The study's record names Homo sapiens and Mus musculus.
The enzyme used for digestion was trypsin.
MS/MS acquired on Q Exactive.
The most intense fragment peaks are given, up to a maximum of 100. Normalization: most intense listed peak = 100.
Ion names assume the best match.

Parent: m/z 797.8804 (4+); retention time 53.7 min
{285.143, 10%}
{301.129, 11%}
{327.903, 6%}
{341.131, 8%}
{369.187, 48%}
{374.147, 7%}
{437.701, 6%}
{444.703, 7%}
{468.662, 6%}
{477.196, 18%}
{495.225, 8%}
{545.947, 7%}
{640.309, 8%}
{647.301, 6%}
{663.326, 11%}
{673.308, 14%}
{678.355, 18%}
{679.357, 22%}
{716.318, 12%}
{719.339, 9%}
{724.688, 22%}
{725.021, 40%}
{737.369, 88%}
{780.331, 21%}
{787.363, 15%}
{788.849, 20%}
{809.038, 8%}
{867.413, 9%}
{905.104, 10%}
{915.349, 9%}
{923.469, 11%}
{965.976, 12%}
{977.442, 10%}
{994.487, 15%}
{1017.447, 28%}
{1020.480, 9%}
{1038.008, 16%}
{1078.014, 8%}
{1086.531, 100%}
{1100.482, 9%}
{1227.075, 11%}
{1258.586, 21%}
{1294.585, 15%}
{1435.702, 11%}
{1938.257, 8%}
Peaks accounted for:
285.143	y4²⁺
640.309	y5 +A
737.369	y6 +P
369.187	y6²⁺
923.469	y8 +SV
1086.531	y9 +Y
965.976	y16²⁺
994.487	y17²⁺ +G
663.326	y17³⁺
1038.008	y18²⁺ +S
724.688	y19³⁺ +P
1258.586	y22²⁺ +NTE
477.196	b4
673.308	b6 +PV
787.363	b7 +N
444.703	b8²⁺ +T
1017.447	b9 +E
1078.014	y19-NH3²⁺
725.021	y19³⁺+i
Plausible peptides: {"MKGC[Carbamidomethyl]PVNTEPSGPTC[Carbamidomethyl]EKKTYSVPAHQER": "90%"}
Molecular formula: C133H214N40O45S3
Calculated monoisotopic mass: 3187.4849 Da
Error: +2.4 ppm
Bond coverage: 13 of 27
Protein: Holocytochrome c-type synthase (HCCS, P53701)
Protein's organism: Homo sapiens
Neutral mass: 3187.492 Da
Residues the ladder does not order: M1-C4, P5-V6, P13-T19, S21-V22, H25-R28